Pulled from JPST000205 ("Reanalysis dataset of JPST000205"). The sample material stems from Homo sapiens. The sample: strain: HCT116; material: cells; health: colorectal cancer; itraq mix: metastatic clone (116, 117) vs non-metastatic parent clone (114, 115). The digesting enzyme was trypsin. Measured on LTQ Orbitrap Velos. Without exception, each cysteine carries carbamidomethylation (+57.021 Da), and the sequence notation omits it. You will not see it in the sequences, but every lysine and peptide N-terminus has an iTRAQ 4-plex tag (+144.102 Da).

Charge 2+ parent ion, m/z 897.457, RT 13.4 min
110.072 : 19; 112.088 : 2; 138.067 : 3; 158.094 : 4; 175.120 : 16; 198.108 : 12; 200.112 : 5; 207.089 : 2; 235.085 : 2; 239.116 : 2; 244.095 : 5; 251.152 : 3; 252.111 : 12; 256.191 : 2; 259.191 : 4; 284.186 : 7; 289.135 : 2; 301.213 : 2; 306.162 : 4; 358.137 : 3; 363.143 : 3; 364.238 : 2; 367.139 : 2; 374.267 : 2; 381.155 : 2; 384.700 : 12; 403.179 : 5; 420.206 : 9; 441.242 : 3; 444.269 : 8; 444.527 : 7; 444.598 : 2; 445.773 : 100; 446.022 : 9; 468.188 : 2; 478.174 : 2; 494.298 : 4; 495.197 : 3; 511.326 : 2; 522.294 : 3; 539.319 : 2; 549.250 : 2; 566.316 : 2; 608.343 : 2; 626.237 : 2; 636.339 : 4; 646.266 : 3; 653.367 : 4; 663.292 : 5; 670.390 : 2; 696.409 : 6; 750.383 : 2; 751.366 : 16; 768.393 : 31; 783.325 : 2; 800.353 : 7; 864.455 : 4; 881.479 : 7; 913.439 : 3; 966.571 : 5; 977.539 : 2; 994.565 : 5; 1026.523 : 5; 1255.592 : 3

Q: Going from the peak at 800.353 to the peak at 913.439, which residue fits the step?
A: The gap amounts to 113.086; the matching residue is leucine or isoleucine (L/I) at residue mass 113.084.

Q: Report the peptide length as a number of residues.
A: A total of 13 residues.

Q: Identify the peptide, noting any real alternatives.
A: RTHNDIIHNENMR
Probability correct: 99%
Other contenders: none

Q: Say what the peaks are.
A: y_1+ 175.120, y_2+ 306.162, y_3+ 420.206, y_4+ 549.250, y_5+ 663.292, y_6+ 800.353, y_7+ 913.439, y_8+ 1026.523, y_10+ 1255.592, b_1+ 301.213, b_3+ 539.319, b_4+ 653.367, b_5+ 768.393, b_6+ 881.479, b_6++ 441.242, b_7+ 994.565, b_8++ 566.316, y_1-NH3+ 158.094, y_2-NH3+ 289.135, y_3-NH3+ 403.179, y_5-NH3+ 646.266, y_6-NH3+ 783.325, b_3-NH3+ 522.294, b_4-NH3+ 636.339, b_5-H2O+ 750.383, b_5-NH3+ 751.366, b_6-NH3+ 864.455, b_7-NH3+ 977.539, a_2+ 374.267, a_3+ 511.326, a_7+ 966.571, internal-TH 239.116, internal-NE 244.095, internal-IH 251.152, internal-HN 252.111, internal-NEN 358.137, internal-HNE-H2O 363.143, internal-IIH 364.238, internal-HND 367.139, internal-HNE 381.155, internal-THND 468.188, internal-HNEN 495.197, immonium H 110.072, immonium R-NH3 112.088

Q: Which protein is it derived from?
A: Ezrin (EZR, P15311), residues 547 to 559.

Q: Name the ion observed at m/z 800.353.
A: At m/z 800.353 the ion is y_6+, which denotes the last 6 residues (HNENMR), charge 1+.